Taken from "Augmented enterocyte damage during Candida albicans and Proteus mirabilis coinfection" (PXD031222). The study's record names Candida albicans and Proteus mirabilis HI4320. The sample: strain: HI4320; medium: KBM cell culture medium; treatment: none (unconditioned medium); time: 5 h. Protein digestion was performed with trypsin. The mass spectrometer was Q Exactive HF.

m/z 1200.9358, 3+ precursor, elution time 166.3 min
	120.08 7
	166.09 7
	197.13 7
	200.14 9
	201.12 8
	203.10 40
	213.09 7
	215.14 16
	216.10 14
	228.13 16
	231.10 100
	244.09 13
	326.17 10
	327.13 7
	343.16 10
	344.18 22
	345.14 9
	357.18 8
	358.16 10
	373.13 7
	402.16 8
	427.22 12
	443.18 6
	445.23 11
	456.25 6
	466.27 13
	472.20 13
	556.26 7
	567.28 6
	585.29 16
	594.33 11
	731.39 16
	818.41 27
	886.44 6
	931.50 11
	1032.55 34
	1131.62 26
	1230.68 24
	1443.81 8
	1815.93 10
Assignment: TEITENTADINIEDLINEENVVVTLSHQGYVK - 0.90
Modifications: none | Molecular formula: C155H250N40O58 | Backbone bonds with an ion: 13 of 31 | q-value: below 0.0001 | Protein: DNA gyrase subunit A (gyrA, B4EZ29) | Position in protein: 520-551 | Measured neutral mass: 3599.786 Da | Stretches of unproven order: T1-E2, E5-I16, N17-E19, N20-V21, G29-K32
Fragment ions: IT-H2O internal at 197.13 | IN-CO internal at 200.14 | VT internal at 201.12 | a2+ at 203.10 | b2-H2O+ at 213.09 | IT internal at 215.14 | NT internal at 216.10 | IN internal at 228.13 | b2+ at 231.10 | EN internal at 244.09 | b3-H2O+ at 326.17 | TEN-H2O internal at 327.13 | DIN internal at 343.16 | b3+ at 344.18 | TEN internal at 345.14 | NIE internal at 357.18 | IED internal at 358.16 | NEE internal at 373.13 | NTAD internal at 402.16 | b4-H2O+ at 427.22 | b4+ at 445.23 | DINI internal at 456.25 | y4+ at 466.27 | NIED internal at 472.20 | b5-H2O+ at 556.26 | y5+ at 594.33 | y6+ at 731.39 | y7+ at 818.41 | y8+ at 931.50 | y9+ at 1032.55 | y10+ at 1131.62 | y11+ at 1230.68 | y13+ at 1443.81 | y16+ at 1815.93